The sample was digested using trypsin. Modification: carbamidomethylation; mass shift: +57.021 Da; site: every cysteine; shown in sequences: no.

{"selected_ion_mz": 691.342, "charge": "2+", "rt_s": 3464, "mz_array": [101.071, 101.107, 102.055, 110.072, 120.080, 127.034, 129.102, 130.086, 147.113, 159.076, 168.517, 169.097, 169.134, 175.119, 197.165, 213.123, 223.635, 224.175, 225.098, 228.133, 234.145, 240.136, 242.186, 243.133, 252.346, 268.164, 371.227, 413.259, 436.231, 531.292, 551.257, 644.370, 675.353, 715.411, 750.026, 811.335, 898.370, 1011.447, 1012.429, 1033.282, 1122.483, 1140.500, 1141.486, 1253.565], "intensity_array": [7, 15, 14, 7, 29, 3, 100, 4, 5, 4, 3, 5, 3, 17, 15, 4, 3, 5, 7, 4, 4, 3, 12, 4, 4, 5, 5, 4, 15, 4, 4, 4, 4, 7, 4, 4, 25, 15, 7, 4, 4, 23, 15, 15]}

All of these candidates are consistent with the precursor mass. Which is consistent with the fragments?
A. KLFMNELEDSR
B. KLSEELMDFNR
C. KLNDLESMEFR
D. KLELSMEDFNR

Selected: D, KLELSMEDFNR.

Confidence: secure, 99%
Peaks accounted for:
175.119	y1
436.231	y3
551.257	y4
811.335	y6
898.370	y7
1011.447	y8
1140.500	y9
1253.565	y10
242.186	b2
371.227	b3
1122.483	y9-H2O
224.175	b2-H2O
101.107	a1
243.133	int LE
102.055	Imm-E
120.080	Imm-F